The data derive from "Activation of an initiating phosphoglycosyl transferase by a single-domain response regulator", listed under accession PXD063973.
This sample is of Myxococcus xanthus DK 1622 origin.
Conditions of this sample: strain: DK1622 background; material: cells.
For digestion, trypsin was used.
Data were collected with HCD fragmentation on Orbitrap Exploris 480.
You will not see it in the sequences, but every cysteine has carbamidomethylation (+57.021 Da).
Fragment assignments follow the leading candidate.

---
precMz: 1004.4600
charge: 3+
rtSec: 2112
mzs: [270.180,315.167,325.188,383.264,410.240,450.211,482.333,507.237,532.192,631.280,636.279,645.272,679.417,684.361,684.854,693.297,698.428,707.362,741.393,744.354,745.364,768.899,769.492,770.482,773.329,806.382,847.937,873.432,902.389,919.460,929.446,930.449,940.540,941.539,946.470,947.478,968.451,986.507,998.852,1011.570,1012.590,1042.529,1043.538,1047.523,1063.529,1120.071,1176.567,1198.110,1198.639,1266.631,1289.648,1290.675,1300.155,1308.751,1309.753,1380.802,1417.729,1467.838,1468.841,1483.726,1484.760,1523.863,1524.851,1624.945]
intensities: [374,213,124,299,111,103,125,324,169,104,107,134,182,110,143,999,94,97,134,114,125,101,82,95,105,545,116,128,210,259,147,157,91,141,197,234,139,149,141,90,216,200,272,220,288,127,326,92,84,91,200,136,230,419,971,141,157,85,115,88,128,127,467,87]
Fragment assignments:
450.211  y4
507.237  y5
636.279  y6
693.297  y7
806.382  y8
919.460  y9
1047.523  y10
1176.567  y11
1289.648  y12
1417.729  y13
532.192  b5
645.272  b6
773.329  b7
Putative peptide: ASDEELQEGSTLGNYQLEQLLGEGSMGR
Reliability: 90%
Formula: C124H199N35O50S | Calculated monoisotopic mass: 3010.3826 Da | Precursor error: -8.1 ppm | Explained intensity: 29% | Cleavages seen: 13 of 27 | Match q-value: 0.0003 | Taxon: Myxococcus xanthus | Precursor neutral mass: 3010.358 Da | Residues whose order the peaks leave open: A1-E5, E8-Y15, S25-R28
Further peaks fit a co-eluting peptide: GLVLVGSAPTVAGNPVALELK (2+, m/z 1003.08): b3 270.180, b4 383.264, b5 482.333, y9 940.540, y13 1308.751